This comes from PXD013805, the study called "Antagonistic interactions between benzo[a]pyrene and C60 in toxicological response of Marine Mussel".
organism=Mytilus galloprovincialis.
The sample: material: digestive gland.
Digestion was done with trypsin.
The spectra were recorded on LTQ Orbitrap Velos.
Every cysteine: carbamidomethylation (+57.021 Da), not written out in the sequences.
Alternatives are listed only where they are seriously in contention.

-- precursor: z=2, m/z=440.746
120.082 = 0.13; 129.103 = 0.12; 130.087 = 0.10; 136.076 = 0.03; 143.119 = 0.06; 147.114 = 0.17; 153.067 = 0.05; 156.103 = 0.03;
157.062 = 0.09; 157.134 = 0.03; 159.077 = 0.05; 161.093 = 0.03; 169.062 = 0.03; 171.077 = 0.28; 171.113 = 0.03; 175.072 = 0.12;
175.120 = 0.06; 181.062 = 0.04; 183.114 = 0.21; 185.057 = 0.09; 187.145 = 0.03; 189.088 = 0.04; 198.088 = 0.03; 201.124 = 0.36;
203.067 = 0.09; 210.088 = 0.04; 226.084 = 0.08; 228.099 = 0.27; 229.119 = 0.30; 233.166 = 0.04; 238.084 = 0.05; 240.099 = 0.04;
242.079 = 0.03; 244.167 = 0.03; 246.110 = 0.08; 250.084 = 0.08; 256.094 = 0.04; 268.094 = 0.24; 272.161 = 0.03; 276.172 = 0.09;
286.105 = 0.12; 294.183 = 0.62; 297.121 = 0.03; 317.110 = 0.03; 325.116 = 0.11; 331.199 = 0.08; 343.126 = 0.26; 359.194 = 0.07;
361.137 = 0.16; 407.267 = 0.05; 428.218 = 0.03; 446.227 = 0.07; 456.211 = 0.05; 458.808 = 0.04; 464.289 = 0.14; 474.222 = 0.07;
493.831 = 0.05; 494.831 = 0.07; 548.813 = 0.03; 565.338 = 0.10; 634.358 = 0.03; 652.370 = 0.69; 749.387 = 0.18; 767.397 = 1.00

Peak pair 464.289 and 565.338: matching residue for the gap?
A residue mass of 101.048, that of threonine (T), matches the observed gap of 101.049.

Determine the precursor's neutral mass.
879.477 Da, found by subtracting 1.00728 from the m/z and multiplying the difference by 2.

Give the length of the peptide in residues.
8 residues.

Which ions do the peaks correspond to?
120.082 [F immonium] | 129.103 [y1-H2O] | 130.087 [y1-NH3] | 143.119 [internal GI-CO] | 147.114 [y1] | 159.077 [internal TG] | 161.093 [internal ST-CO] | 171.077 [internal ST-H2O] | 171.113 [internal GI] | 175.072 [internal DS-CO] | 185.057 [internal DS-H2O] | 189.088 [internal ST] | 201.124 [a2] | 203.067 [internal DS] | 228.099 [internal STG-H2O] | 229.119 [b2] | 246.110 [internal STG] | 272.161 [internal TGI] | 276.172 [y2-H2O] | 294.183 [y2] | 359.194 [internal STGI] | 361.137 [internal DSTG] | 407.267 [y3] | 446.227 [a5] | 456.211 [b5-H2O] | 464.289 [y4] | 474.222 [b5] | 565.338 [y5] | 634.358 [y6-H2O] | 652.370 [y6] | 749.387 [y7-H2O] | 767.397 [y7]

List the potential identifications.
IDSTGIFK, 0.99

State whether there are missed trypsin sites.
Count: 0.

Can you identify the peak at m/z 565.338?
m/z 565.338 is y5: the last 5 residues (TGIFK), charge 1+.

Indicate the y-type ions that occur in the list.
y1, y2, y3, y4, y5, y6 and y7.

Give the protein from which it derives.
N-acetylneuraminate lyase (MGAL_10B019962, A0A8B6BEJ3), residues 298 to 305.